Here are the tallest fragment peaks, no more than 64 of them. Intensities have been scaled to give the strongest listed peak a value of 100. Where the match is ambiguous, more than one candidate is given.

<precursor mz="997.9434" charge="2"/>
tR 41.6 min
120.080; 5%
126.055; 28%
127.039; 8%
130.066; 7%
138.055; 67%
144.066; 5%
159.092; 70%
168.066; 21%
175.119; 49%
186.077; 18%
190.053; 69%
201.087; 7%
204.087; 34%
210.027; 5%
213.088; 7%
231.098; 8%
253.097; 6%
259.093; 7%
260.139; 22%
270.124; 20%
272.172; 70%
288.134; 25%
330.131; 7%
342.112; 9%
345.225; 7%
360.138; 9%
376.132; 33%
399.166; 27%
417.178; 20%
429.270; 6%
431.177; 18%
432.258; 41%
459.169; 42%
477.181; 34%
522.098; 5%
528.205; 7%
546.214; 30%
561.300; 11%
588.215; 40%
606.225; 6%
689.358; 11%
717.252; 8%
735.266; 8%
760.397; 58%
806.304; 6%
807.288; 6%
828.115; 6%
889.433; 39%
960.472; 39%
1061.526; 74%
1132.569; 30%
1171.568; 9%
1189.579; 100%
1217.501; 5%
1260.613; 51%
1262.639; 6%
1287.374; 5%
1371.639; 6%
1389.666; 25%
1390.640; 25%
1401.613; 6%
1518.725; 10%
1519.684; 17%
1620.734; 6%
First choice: (+42.01)-M(+15.99)WTEEAGATAEAQESGIR
Est. probability: 0.99
Other candidates: none in contention
PTMs: acetylation on the N-terminus and oxidation on M1; Chemical formula: C82H127N23O33S; Matched intensity: 71%; Bond coverage: 16 of 17; Organism: Homo sapiens; Neutral mass: 1993.872 Da
Peak identities: imm W = 159.092, y1 = 175.119, b1 = 190.053, int(EA) = 201.087, int(TE-18) = 213.088, int(TE) = 231.098, int(EE) = 259.093, int(WT-28) = 260.139, int(WT-18) = 270.124, int(WT) = 288.134, int(EEA) = 330.131, y3 = 345.225, int(TEE) = 360.138, b2 = 376.132, int(WTE-18) = 399.166, int(WTE) = 417.178, int(TEEA) = 431.177, y4 = 432.258, b3-18 = 459.169, b3 = 477.181, y5 = 561.300, b4-18 = 588.215, b4 = 606.225, y6 = 689.358, b5-18 = 717.252, b5 = 735.266, y7 = 760.397, b6 = 806.304, y8 = 889.433, y9 = 960.472, y10 = 1061.526, y11 = 1132.569, y12-18 = 1171.568, y12 = 1189.579, y13 = 1260.613, y14-18 = 1371.639, y14 = 1389.666

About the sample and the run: Origin (species): Homo sapiens. The sample: material: ejaculated spermatozoa. For digestion, trypsin was used. Dissociation method: HCD.